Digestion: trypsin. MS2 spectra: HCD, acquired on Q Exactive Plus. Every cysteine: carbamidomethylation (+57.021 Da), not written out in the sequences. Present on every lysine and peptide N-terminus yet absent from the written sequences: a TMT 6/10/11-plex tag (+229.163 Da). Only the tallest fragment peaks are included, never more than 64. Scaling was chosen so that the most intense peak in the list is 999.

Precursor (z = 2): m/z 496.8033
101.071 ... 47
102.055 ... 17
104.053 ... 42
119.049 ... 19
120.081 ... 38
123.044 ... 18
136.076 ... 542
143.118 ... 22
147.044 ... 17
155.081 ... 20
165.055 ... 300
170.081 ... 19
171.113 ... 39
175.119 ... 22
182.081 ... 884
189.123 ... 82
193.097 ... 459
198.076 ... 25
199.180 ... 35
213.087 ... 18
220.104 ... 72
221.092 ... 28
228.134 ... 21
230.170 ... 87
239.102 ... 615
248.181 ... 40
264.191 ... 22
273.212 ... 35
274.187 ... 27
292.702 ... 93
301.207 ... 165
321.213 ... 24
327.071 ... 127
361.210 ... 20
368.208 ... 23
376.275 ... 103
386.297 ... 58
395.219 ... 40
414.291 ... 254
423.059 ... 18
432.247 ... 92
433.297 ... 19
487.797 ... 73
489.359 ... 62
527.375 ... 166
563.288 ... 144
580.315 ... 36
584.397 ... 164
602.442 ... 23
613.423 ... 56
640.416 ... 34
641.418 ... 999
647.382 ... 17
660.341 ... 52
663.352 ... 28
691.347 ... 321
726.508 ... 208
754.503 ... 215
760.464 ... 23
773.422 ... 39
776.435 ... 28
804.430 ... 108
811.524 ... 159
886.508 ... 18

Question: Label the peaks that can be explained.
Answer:
182.08 → y1+ +Y
239.10 → y2+ +G
301.21 → b1+ +A
414.29 → b2+ +I
527.38 → b3+ +L
584.40 → b4+ +G
641.42 → b5+ +G
754.50 → b6+ +L
811.52 → b7+ +G
221.09 → y2-H2O+
273.21 → a1+
386.30 → a2+
613.42 → a5+
726.51 → a6+
487.80 → parent-H2O++
143.12 → int(LG-CO)
171.11 → int(LG)
228.13 → int(LGG)
136.08 → immonium Y
230.17 → cleaved tag

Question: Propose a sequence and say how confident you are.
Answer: AILGGLGY
Probability correct: 99%

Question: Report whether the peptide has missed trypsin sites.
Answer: Count: 0.